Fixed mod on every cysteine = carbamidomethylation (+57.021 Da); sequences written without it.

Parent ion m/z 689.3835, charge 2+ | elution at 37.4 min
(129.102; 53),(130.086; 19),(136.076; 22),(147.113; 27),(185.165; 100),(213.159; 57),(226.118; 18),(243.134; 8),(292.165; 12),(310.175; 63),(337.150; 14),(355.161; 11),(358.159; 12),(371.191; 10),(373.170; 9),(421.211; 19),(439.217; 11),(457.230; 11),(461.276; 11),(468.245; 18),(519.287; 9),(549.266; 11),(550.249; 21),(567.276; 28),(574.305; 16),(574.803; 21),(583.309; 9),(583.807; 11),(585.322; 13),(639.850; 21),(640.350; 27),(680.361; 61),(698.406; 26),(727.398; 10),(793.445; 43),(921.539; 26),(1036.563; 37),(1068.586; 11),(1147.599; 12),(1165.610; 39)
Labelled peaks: 147.113 y1 | 310.175 y2 | 439.217 y3 | 567.276 y4 | 680.361 y5 | 793.445 y6 | 921.539 y7 | 461.276 y7^2 | 1036.563 y8 | 1165.610 y9 | 583.309 y9^2 | 639.850 y10^2 | 213.159 b2 | 457.230 b4 | 585.322 b5 | 698.406 b6 | 1068.586 b9 | 129.102 y1-H2O | 130.086 y1-NH3 | 292.165 y2-H2O | 421.211 y3-H2O | 549.266 y4-H2O | 550.249 y4-NH3 | 1147.599 y9-H2O | 574.305 y9-H2O^2 | 185.165 a2 | 243.134 internal-LE | 355.161 internal-EDK-H2O | 358.159 internal-LED | 371.191 internal-IQE | 373.170 internal-EDK | 136.076 immonium Y | 574.803 y9-H2O^2 13C | 583.807 y9^2 13C | 640.350 y10^2 13C
Top hit: VLEDKIIQEYK
Confidence in the match: 0.99
Next best: none in contention
Modifications: none; Bonds covered: 10 of 10; Protein: RNA polymerase II elongation factor ELL3 (ELL3, Q9HB65); Location: 347-357; Measured neutral mass: 1376.752 Da; Residues the ladder does not order: none

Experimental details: organism=Homo sapiens. Digested with trypsin. For these spectra the fragmentation method was HCD.